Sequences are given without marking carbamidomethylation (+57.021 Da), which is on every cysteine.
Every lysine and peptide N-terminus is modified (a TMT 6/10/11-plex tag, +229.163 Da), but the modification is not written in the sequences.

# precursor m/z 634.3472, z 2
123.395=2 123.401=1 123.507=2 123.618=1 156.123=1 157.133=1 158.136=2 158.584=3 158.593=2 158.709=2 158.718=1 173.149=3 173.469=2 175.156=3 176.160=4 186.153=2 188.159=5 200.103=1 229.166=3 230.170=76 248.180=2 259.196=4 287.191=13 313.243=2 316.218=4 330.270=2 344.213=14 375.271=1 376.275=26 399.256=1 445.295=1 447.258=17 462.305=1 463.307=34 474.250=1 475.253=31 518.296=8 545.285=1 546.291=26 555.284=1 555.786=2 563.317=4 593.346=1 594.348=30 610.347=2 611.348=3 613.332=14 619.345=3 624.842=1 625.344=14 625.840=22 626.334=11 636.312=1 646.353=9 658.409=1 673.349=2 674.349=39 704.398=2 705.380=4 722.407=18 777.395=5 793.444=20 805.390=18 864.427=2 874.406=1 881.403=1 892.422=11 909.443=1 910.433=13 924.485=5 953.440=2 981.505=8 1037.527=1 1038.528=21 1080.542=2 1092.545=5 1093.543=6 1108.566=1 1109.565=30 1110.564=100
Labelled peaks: 200.103 internal-AQ, 230.170 tag ion, 259.196 a1+, 287.191 b1+, 316.218 a2+, 344.213 b2+, 376.275 y1+, 445.295 y2-H2O+, 447.258 a3+, 463.307 y2+, 475.253 b3+, 518.296 a4+, 546.291 b4+, 594.348 y3+, 625.344 p-H2O++, 625.840 p-NH3++, 646.353 a5+, 674.349 b5+, 704.398 y4-H2O+, 705.380 y4-NH3+, 722.407 y4+, 777.395 a6+, 793.444 y5+, 805.390 b6+, 864.427 a7+, 874.406 b7-H2O+, 892.422 b7+, 924.485 y6+, 981.505 y7+
Candidates, best first: {"GGMAQMSK": 0.99}
Mods: only the fixed ones
Chemical formula: C47[13C]8H96N12[15N]2O15S2
Error: -2.5 ppm
Bond coverage: 7 of 7
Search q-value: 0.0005
Protein: Glucanase (CTHT_0031000, G0S477)
Protein's organism: Chaetomium thermophilum
Neutral mass: 1266.680 Da

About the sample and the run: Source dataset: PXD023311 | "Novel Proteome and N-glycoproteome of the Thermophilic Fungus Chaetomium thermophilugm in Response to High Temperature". This one is from Thermochaetoides thermophila. Sample conditions: strain: CGMCC 3.17990; material: mycelium; medium: CCM medium; time: 3 days growth; temperature: 30, 50 and 55 °C mixed in one TMT set; fraction: 16. Peptides were generated by digestion with trypsin. Instrument used: Q Exactive Plus. Fragmentation used: HCD.